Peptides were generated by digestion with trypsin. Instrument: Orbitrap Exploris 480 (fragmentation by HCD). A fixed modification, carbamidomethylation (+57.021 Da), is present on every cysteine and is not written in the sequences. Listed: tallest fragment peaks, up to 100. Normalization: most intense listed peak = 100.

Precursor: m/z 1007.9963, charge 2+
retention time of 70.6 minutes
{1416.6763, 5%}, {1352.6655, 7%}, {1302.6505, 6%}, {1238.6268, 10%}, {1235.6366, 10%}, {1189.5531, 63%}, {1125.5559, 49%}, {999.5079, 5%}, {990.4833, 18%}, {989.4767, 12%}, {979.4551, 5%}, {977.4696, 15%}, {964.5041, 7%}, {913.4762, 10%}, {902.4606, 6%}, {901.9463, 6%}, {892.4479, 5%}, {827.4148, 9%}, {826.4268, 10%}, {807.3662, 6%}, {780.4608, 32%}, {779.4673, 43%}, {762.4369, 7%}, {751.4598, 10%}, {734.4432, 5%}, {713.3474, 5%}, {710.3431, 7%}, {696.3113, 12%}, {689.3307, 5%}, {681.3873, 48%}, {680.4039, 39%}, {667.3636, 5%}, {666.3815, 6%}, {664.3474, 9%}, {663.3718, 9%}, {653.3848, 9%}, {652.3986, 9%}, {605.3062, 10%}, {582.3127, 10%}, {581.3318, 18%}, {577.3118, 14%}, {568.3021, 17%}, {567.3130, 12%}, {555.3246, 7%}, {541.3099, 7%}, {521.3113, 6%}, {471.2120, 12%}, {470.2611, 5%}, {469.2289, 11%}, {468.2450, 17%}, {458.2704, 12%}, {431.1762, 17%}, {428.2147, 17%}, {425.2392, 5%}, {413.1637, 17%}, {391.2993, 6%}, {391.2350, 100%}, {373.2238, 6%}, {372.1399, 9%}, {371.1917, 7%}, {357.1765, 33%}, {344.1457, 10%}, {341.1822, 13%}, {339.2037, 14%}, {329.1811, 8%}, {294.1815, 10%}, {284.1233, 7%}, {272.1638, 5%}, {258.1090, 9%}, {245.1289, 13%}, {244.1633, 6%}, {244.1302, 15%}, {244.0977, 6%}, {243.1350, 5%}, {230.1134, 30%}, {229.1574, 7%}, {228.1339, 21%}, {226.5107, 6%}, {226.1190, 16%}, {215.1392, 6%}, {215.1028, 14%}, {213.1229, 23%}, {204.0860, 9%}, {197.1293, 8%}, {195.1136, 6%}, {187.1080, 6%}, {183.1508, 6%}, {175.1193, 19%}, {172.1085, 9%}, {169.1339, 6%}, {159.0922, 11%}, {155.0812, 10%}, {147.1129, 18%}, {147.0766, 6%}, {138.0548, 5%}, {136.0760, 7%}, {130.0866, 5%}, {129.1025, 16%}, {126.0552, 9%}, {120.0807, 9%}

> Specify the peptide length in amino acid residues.
Peptide length = 18 residues.

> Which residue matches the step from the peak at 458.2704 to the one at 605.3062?
The difference is 147.0358, which corresponds to methionine (M) with oxidation, residue mass 147.0354.

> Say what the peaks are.
mz,ion
175.1193,y1 +R
458.2704,y4 +PSV
605.3062,y5 +M(ox)
807.3662,y7 +SD
977.4696,y9 +GL
1189.5531,y11 +PD
1416.6763,y13 +NL
228.1339,b2 +VQ
357.1765,b3 +E
470.2611,b4 +L
713.3474,b6 +EN
826.4268,b7 +L
541.3099,y5-CH4SO
913.4762,y9-CH4SO
1125.5559,y11-CH4SO
696.3113,b6-NH3
329.1811,a3

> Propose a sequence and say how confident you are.
1. VQELENLPDGLSDM(ox)PSVR: very strong

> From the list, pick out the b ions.
b2, b3, b4, b6 and b7.

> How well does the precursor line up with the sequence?
The mass error is +5.1 ppm, as the calculated m/z is 1007.9911.

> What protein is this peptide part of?
Protein-serine/threonine kinase (PDK2, A0ABP0BPM9, Sporothrix eucalyptigena), residues 60 to 77 (not unique: other genes encoding it, 1).